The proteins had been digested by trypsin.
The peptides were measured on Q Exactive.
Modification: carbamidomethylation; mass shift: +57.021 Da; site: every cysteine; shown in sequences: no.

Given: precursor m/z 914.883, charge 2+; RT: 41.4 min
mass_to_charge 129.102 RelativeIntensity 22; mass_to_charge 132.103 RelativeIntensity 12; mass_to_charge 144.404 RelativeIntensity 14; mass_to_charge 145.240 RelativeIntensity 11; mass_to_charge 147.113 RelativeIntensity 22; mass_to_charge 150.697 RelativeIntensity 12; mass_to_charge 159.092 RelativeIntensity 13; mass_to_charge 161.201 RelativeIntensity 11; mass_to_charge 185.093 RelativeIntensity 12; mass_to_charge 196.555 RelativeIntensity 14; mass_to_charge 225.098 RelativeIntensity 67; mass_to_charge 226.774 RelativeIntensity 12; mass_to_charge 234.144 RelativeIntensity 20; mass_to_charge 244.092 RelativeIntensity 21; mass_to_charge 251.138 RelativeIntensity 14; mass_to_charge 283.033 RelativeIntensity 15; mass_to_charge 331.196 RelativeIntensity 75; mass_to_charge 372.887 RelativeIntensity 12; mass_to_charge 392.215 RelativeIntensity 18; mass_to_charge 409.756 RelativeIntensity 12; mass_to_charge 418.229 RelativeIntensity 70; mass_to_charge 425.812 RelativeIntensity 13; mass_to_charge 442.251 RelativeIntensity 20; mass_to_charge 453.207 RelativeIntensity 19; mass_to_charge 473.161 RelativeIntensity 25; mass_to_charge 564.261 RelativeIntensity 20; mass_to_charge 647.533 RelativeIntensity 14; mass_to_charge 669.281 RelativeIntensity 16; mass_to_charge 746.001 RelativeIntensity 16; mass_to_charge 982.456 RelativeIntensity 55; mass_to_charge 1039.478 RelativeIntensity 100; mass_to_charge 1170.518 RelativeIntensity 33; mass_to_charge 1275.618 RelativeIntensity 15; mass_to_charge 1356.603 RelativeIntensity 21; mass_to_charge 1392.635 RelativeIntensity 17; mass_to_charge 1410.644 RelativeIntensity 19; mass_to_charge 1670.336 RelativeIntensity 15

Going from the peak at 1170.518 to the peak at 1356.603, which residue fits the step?
The two peaks differ by 186.085; this matches tryptophan (W), residue mass 186.079.

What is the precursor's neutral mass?
The m/z less the proton mass (1.00728), all multiplied by 2, is 1827.751 Da.

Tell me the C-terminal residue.
Residue: lysine (K).

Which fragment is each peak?
147.11 y1, 392.22 y4, 564.26 y6, 982.46 y10, 1039.48 y11, 1170.52 y12, 1356.60 y13, 244.09 b2, 473.16 b4, 129.10 y1-H2O, 159.09 imm(W)

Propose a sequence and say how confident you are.
DQNDWMGPPSHGDGSTK (99%)

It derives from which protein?
Alpha-amylase (LOC115571918, A0A671YDE8), residues 390 to 406 (shared; other genes: 1).

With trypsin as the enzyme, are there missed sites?
Zero.

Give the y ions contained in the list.
y1, y4, y6, y10, y11, y12 and y13.

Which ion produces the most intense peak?
You are looking at y11 at m/z 1039.478, which corresponds to the last 11 residues (GPPSHGDGSTK), charge 1+.